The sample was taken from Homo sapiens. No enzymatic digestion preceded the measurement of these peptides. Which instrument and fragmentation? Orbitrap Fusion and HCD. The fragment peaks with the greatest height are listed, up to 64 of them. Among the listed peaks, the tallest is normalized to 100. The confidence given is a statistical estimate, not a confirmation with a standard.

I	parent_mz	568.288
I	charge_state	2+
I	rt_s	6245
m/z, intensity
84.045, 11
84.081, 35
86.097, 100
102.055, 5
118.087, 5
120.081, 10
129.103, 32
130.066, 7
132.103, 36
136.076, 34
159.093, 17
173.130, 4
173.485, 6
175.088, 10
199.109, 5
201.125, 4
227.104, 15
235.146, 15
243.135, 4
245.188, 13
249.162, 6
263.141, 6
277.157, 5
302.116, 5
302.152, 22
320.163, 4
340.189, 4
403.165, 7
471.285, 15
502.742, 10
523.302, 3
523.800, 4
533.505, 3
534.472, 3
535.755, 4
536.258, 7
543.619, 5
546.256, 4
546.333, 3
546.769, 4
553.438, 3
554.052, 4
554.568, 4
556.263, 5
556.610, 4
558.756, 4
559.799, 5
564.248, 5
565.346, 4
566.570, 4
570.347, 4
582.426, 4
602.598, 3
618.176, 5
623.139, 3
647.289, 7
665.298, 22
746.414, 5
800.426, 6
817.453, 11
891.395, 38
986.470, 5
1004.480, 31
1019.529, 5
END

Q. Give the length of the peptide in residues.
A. It has 9 residues.

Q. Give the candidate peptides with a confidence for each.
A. YVWDTPEIL - almost certain, 99%

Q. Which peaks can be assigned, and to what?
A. {"Imm-E-H2O": 84.045, "Imm-L/I": 86.097, "Imm-E": 102.055, "y1": 132.103, "Imm-Y": 136.076, "Imm-W": 159.093, "TP internal": 199.109, "PE internal": 227.104, "a2": 235.146, "EI internal": 243.135, "y2": 245.188, "b2": 263.141, "WD internal": 302.116, "PEI internal": 340.189, "WDT internal": 403.165, "y4": 471.285, "a4": 536.258, "b4": 564.248, "b5-H2O": 647.289, "b5": 665.298, "b7": 891.395, "b8-H2O": 986.470, "b8": 1004.480}

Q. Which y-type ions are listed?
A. y1, y2 and y4.

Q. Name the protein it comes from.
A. Nebulin (NEB, P20929), residues 6558 to 6566.